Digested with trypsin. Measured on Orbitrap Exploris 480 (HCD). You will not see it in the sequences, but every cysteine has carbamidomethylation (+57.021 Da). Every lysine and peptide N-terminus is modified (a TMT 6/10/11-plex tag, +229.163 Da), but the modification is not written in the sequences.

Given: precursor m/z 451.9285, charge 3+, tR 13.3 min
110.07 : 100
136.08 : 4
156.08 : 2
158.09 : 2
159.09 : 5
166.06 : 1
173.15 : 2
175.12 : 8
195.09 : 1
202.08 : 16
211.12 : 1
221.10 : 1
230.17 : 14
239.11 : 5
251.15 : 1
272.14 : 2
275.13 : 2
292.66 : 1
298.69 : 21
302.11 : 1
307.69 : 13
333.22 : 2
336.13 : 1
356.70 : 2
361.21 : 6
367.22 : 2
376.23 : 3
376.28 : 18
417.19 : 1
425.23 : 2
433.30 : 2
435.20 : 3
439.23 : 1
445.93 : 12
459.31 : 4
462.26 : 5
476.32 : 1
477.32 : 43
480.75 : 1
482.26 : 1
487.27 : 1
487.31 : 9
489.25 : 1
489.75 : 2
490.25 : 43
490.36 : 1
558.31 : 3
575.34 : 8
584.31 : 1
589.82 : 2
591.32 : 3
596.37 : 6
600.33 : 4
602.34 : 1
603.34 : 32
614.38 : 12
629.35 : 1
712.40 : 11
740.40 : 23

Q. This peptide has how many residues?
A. A total of 7 residues.

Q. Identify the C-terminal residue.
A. The residue is lysine (K).

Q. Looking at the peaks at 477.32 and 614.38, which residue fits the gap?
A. Spacing 137.06 -> histidine (H), residue mass 137.06.

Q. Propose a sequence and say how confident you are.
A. MEIHHTK (0.99)

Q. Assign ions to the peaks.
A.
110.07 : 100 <immonium H>
136.08 : 4 <?>
156.08 : 2 <?>
158.09 : 2 <?>
159.09 : 5 <?>
166.06 : 1 <?>
173.15 : 2 <?>
175.12 : 8 <?>
195.09 : 1 <?>
202.08 : 16 <?>
211.12 : 1 <int(HT-CO)>
221.10 : 1 <int(HT-H2O)>
230.17 : 14 <tag ion>
239.11 : 5 <int(HT)>
251.15 : 1 <y_4+++>
272.14 : 2 <?>
275.13 : 2 <int(HH)>
292.66 : 1 <?>
298.69 : 21 <y_3-H2O++>
302.11 : 1 <?>
307.69 : 13 <y_3++>
333.22 : 2 <a_1>
336.13 : 1 <?>
356.70 : 2 <?>
361.21 : 6 <b_1>
367.22 : 2 <y_4-H2O++>
376.23 : 3 <y_4++>
376.28 : 18 <y_1>
417.19 : 1 <?>
425.23 : 2 <?>
433.30 : 2 <?>
435.20 : 3 <?>
439.23 : 1 <b_5++>
445.93 : 12 <precursor-H2O+++>
459.31 : 4 <y_2-H2O>
462.26 : 5 <a_2>
476.32 : 1 <?>
477.32 : 43 <y_2>
480.75 : 1 <b_6-H2O++>
482.26 : 1 <?>
487.27 : 1 <?>
487.31 : 9 <?>
489.25 : 1 <?>
489.75 : 2 <b_6++>
490.25 : 43 <b_2>
490.36 : 1 <?>
558.31 : 3 <?>
575.34 : 8 <a_3>
584.31 : 1 <?>
589.82 : 2 <?>
591.32 : 3 <?>
596.37 : 6 <y_3-H2O>
600.33 : 4 <?>
602.34 : 1 <?>
603.34 : 32 <b_3>
614.38 : 12 <y_3>
629.35 : 1 <?>
712.40 : 11 <a_4>
740.40 : 23 <b_4>